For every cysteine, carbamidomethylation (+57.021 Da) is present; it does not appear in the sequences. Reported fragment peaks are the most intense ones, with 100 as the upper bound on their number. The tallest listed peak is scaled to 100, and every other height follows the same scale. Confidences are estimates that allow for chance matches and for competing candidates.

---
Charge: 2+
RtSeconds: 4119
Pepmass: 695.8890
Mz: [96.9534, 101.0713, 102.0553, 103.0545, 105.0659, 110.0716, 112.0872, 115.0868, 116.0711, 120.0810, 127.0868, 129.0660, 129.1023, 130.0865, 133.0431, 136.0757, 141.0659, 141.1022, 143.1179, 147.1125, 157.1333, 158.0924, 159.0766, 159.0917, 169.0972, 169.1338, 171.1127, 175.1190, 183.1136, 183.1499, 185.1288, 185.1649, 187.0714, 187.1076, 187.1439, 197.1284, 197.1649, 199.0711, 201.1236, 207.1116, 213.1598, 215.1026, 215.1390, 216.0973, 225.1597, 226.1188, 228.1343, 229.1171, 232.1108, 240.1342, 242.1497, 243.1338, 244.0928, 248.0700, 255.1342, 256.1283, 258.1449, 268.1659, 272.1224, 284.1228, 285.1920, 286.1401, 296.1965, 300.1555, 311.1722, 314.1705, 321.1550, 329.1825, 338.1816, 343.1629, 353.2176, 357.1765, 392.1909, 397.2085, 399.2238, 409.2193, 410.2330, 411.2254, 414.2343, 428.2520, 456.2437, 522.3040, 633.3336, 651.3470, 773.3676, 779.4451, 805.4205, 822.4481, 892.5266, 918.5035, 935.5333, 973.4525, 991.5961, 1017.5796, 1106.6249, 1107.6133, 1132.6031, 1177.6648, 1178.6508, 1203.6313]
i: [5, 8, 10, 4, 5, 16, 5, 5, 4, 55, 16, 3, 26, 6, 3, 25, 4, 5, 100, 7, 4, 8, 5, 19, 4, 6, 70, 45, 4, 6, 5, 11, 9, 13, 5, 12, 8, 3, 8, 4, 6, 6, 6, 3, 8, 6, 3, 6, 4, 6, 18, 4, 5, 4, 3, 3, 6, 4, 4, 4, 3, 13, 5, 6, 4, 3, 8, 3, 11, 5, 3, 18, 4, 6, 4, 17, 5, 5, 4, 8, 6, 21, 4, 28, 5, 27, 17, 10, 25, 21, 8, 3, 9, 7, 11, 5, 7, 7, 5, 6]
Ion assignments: 143.1179 -> a2 | 171.1127 -> b2 | 175.1190 -> y1 | 651.3470 -> y5 | 136.0757 -> immonium Y | 522.3040 -> y4 | 918.5035 -> y7-NH3 | 357.1765 -> b4 | 242.1497 -> b3 | 805.4205 -> y6-NH3 | 409.2193 -> y3 | 187.1076 -> internal-DV-CO | 286.1401 -> internal-ADV | 185.1649 -> internal-VI-CO | 338.1816 -> y2 | 822.4481 -> y6 | 102.0553 -> immonium E | 187.0714 -> internal-AD | 935.5333 -> y7 | 158.0924 -> y1-NH3 | 428.2520 -> a5 | 321.1550 -> y2-NH3 | 1132.6031 -> y9-NH3 | 1017.5796 -> y8-NH3 | 456.2437 -> b5 | 215.1026 -> internal-DV | 300.1555 -> internal-LAD | 213.1598 -> internal-VI | 215.1390 -> internal-EL-CO | 1203.6313 -> y10-NH3 | 159.0766 -> internal-AD-CO | 185.1288 -> internal-LA | 112.0872 -> immonium R-NH3 | 243.1338 -> internal-EL | 157.1333 -> internal-LA-CO | 392.1909 -> y3-NH3 | 414.2343 -> internal-IK[Carbamyl]E | 633.3336 -> y5-H2O | 399.2238 -> internal-LADV | 329.1825 -> a4 | 314.1705 -> internal-ELA | 285.1920 -> internal-IK[Carbamyl]
Call: GLADVIK[Carbamyl]ELAYR (fairly high, 90%)
PTMs: carbamylation on K7; Molecular formula: C62H103N17O19; Precursor error: +1.3 ppm; Matched intensity: 57%; Observed mass: 1389.763 Da

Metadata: enzyme=trypsin. Spectra were acquired by HCD fragmentation.